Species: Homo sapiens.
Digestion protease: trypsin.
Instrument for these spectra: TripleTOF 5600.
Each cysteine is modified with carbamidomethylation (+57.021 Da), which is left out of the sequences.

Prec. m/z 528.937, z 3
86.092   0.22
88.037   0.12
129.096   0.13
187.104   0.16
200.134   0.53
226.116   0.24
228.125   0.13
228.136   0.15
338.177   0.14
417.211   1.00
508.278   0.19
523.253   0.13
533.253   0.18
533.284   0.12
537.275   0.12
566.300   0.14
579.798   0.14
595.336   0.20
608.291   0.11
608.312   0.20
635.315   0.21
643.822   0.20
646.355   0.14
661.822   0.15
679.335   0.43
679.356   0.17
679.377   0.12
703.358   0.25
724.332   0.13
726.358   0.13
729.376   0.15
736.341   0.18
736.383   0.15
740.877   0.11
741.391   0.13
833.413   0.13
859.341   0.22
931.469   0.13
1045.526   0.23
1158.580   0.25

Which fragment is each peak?
b2 (228.136), y8++ (523.253), y4 (566.300), y9++ (579.798), y10-NH3++ (635.315), y10++ (643.822), y11++ (679.356), y5 (703.358), y7 (931.469), y8 (1045.526), y9 (1158.580)

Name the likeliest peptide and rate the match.
NLAQLNDIHQQYK
Probability correct: 0.99